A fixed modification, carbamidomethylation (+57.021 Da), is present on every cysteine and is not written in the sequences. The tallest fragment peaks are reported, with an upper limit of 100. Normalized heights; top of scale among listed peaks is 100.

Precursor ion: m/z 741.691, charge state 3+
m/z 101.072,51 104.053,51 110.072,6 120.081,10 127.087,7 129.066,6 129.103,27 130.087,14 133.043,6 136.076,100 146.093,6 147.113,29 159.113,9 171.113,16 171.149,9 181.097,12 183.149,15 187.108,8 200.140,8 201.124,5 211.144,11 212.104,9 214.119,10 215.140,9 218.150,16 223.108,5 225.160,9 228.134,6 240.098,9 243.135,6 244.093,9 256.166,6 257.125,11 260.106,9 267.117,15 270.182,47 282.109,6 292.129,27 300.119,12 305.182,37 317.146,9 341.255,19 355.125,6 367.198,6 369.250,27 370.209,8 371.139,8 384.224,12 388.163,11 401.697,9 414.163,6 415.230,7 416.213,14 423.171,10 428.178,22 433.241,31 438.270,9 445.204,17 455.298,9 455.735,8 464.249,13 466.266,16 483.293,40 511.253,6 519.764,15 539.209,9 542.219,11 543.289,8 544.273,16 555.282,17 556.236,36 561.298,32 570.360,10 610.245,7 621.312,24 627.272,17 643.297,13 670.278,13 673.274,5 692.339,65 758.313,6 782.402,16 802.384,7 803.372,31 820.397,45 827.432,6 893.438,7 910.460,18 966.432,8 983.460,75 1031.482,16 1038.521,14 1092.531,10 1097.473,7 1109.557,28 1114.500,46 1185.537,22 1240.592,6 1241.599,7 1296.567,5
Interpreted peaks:
mz,ion
147.113,y1
218.150,y2
305.182,y3
433.241,y4
561.298,y5
692.339,y6
820.397,y7
983.460,y8
1114.500,y9
1185.537,y10
171.113,b2
270.182,b3
369.250,b4
483.293,b5
782.402,b8
910.460,b9
1038.521,b10
1109.557,b11
1240.592,b12
129.103,y1-H2O
130.087,y1-NH3
200.140,y2-H2O
201.124,y2-NH3
415.230,y4-H2O
416.213,y4-NH3
543.289,y5-H2O
544.273,y5-NH3
802.384,y7-H2O
803.372,y7-NH3
401.697,y7-H2O++
966.432,y8-NH3
1097.473,y9-NH3
1296.567,y11-NH3
466.266,b5-NH3
893.438,b9-NH3
1092.531,b11-NH3
341.255,a4
455.298,a5
212.104,int(NP)
214.119,int(VN)
244.093,int(DQ)
256.166,int(GVV)
257.125,int(QQ)
260.106,int(QM)
282.109,int(PSD-H2O)
292.129,int(YQ)
300.119,int(PSD)
370.209,int(GVVN)
388.163,int(QMQ)
414.163,int(NPSD)
423.171,int(MYQ)
428.178,int(PSDQ)
556.236,int(PSDQQ)
627.272,int(PSDQQA)
101.072,immonium Q
104.053,immonium M
136.076,immonium Y
1241.599,b12 13C
Matches:
- IGVVNPSDQQAMYQMQQSAK (confident)
PTMs: none; Matched intensity: 75%; Bonds covered: 16 of 19; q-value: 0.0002; Protein match: Talin-2-like (LOC116304195, A0A6P8IU60); Residues the ladder does not order: I1-G2, P6-D8

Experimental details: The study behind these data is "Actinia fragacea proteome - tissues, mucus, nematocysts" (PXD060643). The sample was prepared from Actinia fragacea. Experimental condition: extract: SDT buffer protein extract, trypsin digest. Proteolytic enzyme: trypsin. Acquisition details: instrument Q Exactive HF, fragmentation HCD.